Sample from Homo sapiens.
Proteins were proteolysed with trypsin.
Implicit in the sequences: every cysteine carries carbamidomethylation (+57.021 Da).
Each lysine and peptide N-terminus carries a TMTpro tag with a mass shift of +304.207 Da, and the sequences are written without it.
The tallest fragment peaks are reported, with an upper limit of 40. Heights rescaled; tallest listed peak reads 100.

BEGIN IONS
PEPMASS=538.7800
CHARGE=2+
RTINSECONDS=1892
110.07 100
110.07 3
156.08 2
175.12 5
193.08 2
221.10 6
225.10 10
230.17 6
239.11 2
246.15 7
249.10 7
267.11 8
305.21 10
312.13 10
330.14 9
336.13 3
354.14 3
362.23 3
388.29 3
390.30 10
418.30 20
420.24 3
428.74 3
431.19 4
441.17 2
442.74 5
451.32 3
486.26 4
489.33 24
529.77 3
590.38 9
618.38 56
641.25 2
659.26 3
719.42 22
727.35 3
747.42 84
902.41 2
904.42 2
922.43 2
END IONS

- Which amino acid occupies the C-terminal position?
  Serine, symbol S.

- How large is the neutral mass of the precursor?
  The calculation (m/z − 1.00728) × 2 returns 1075.545 Da.

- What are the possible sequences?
  LAEEHSS (firm)

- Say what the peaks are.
  193.08 -> y2, 330.14 -> y3, 659.26 -> y6, 418.30 -> b1, 489.33 -> b2, 618.38 -> b3, 747.42 -> b4, 442.74 -> b5(2+), 486.26 -> b6(2+), 312.13 -> y3-18, 441.17 -> y4-18, 641.25 -> y6-18, 390.30 -> a1, 590.38 -> a3, 719.42 -> a4, 529.77 -> precursor-18(2+), 225.10 -> int HS, 239.11 -> int EH-28, 249.10 -> int EH-18, 267.11 -> int EH, 336.13 -> int EHS-18, 354.14 -> int EHS, 110.07 -> imm H, 305.21 -> intact tag

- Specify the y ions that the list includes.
  y2, y3 and y6.

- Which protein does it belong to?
  ATP synthase F(1) complex subunit beta, mitochondrial (ATP5F1B, P06576), residues 523 to 529.